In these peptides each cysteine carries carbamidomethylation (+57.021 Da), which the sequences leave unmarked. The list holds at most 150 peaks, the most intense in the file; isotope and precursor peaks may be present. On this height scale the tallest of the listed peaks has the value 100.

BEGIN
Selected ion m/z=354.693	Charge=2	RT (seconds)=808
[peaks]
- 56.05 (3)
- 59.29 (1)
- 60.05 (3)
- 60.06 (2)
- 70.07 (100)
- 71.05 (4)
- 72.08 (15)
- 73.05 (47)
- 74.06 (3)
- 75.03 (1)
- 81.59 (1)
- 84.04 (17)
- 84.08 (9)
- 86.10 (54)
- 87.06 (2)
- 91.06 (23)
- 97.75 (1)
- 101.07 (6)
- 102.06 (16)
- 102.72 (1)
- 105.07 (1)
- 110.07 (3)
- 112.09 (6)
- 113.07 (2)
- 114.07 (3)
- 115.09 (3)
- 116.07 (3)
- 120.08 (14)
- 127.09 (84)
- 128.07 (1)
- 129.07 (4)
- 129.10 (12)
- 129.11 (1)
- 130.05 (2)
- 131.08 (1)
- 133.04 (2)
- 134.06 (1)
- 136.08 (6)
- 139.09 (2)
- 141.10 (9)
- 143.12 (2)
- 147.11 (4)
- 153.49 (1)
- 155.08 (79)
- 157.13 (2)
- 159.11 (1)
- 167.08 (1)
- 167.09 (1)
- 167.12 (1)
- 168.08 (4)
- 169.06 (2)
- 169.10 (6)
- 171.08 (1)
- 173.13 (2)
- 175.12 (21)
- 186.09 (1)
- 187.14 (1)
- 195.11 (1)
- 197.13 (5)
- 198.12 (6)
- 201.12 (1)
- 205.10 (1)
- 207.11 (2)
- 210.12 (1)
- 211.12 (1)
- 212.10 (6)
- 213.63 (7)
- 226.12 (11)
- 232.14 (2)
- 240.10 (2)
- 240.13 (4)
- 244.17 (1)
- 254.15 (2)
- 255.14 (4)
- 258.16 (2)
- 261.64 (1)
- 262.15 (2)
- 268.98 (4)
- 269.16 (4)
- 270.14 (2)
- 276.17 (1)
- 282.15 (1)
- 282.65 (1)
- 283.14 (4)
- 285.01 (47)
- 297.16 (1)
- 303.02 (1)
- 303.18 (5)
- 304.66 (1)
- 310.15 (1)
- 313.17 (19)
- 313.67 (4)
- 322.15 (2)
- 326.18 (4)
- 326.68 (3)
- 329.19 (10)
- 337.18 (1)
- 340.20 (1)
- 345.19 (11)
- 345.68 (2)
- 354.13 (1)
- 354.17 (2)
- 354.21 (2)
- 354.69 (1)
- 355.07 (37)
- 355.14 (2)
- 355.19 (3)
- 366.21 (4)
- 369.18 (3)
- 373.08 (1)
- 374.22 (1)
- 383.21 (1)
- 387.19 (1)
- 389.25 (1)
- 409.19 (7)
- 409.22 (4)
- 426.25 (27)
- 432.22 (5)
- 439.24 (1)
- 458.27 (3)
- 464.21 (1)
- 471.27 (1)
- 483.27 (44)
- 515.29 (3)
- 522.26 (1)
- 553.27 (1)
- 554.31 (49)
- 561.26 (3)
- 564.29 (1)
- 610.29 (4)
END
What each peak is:
- immonium P, 70.07
- internal-AG-CO, 101.07
- immonium R-NH3, 112.09
- a2, 127.09
- internal-AG, 129.07
- immonium R, 129.11
- internal-PA-CO, 141.10
- b2, 155.08
- internal-PP-CO, 167.12
- internal-PA, 169.10
- y1, 175.12
- internal-PP, 195.11
- a3, 198.12
- y4^2, 213.63
- b3, 226.12
- y2, 232.14
- a4, 255.14
- b4, 283.14
- y7^2, 326.18
- y7^2+i, 326.68
- y3, 329.19
- y4, 426.25
- y5, 483.27
- y6, 554.31
Best hit: GPAGPPGR [confident, 99%]
Mods: none
Molecular formula: C30H49N11O9
Monoisotopic mass: 707.3715 Da
Backbone bonds with an ion: 7 of 7
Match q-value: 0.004
Precursor neutral mass: 707.371 Da

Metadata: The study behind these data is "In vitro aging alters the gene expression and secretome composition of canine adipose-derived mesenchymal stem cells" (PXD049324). Derived from Canis lupus familiaris. 48 h serum-free DMEM conditioned medium; TCA/deoxycholate precipitation, DTT/IAA, trypsin digestion; EASY-nLC 1200 C18 2 h gradient; Q Exactive Plus DDA top-12. Recorded for this sample: strain: adipose-derived mesenchymal stem cells; material: secretome (conditioned culture medium); health: healthy donor; medium: serum-free DMEM low glucose, 48 h; extract: TCA/deoxycholate protein precipitation, trypsin digest. Enzyme: trypsin. The mass spectrometer used for acquisition was Q Exactive Plus.